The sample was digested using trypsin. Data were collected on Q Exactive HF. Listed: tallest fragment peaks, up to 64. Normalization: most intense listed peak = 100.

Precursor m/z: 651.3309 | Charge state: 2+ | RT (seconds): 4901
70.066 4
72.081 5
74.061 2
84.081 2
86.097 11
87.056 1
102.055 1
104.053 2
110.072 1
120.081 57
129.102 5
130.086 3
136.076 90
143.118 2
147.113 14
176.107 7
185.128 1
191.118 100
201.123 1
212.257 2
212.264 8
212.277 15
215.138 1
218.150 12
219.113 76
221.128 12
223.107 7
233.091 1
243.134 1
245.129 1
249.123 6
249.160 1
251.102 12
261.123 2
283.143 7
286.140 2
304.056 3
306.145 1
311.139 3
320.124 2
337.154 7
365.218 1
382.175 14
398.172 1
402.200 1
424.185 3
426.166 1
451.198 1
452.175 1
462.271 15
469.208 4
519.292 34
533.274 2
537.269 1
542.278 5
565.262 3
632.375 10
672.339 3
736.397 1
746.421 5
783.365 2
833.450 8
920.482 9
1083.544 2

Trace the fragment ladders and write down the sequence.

Neutral mass 1300.647 Da (precursor m/z 651.3309, 2+).

The y-ion series, read from the C-terminus, with a start of 19.018 (water plus a proton):
y1 147.113: +128.095 = K
y2 218.150: +71.037 = A
y3 365.218: +147.068 = F
y4 462.271: +97.053 = P
y5 519.292: +57.021 = G
y6 632.375: +113.083 = L/I
y7 746.421: +114.046 = N
y8 833.450: +87.029 = S
y9 920.482: +87.032 = S
y10 1083.544: +163.062 = Y
From the last y ion to the whole peptide (MH+): 218.11 = a gap that could be A + F

With a proton (1.007) as the starting point, the b ladder from the N-terminus reads:
b2 219.113: +218.106 = a gap that could be A + F
b3 382.175: +163.062 = Y
b4 469.208: +87.033 = S
b? 783.365: +314.157 = a gap that could be K + W, or Q + W

Putting the steps together: <gap 218.106>YSSNLGPFAK. This is not a full sequence. L is written for L/I.

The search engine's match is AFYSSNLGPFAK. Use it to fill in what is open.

218.106: AF, 218.106 by calculation
Total: 1300.645 Da calculated, 1300.647 Da from the precursor.

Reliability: secure, 99%
Annotation:
191.118 → a2
136.076 → Y immonium
219.113 → b2
120.081 → F immonium
519.292 → y5
462.271 → y4
382.175 → b3
147.113 → y1
251.102 → internal YS
218.150 → y2
86.097 → L/I immonium
632.375 → y6
920.482 → y9
833.450 → y8
283.143 → internal FY-CO
223.107 → internal YS-CO
129.102 → y1-H2O
746.421 → y7
542.278 → y10 2+
469.208 → b4
70.066 → P immonium
311.139 → internal FY
130.086 → y1-NH3
1083.544 → y10
84.081 → K-NH3 immonium
783.365 → b7
533.274 → y10-H2O 2+
451.198 → b4-H2O
452.175 → internal YSSN
398.172 → internal FYS
233.091 → internal YS-H2O
365.218 → y3
245.129 → internal PF
87.056 → N immonium
201.123 → y2-NH3
402.200 → internal SSNL